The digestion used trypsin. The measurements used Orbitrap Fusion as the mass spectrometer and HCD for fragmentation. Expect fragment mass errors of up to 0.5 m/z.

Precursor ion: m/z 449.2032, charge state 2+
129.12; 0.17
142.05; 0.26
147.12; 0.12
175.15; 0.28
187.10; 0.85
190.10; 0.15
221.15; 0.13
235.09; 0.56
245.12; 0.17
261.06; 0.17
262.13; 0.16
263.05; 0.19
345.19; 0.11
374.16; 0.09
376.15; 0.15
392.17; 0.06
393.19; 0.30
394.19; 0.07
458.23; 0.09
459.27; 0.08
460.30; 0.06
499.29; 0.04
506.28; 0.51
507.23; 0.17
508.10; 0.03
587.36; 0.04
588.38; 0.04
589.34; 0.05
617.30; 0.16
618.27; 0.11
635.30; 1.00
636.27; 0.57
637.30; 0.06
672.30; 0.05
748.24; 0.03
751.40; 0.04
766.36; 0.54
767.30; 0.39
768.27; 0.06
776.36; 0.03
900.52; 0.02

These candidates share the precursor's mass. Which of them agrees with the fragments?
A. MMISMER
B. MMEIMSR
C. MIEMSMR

Result: B, MMEIMSR. Count the b and y ions that match: 5 for A, 9 for B and 6 for C.

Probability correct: 99%
Explained peaks:
175.15,y1
235.09,a2
245.12,b2-18 or y2-17
262.13,y2
263.05,b2
374.16,b3-18
376.15,y3-17
392.17,b3
393.19,y3
394.19,y3+i
506.28,y4
507.23,y4+i
617.30,y5-18
635.30,y5
748.24,y6-18
766.36,y6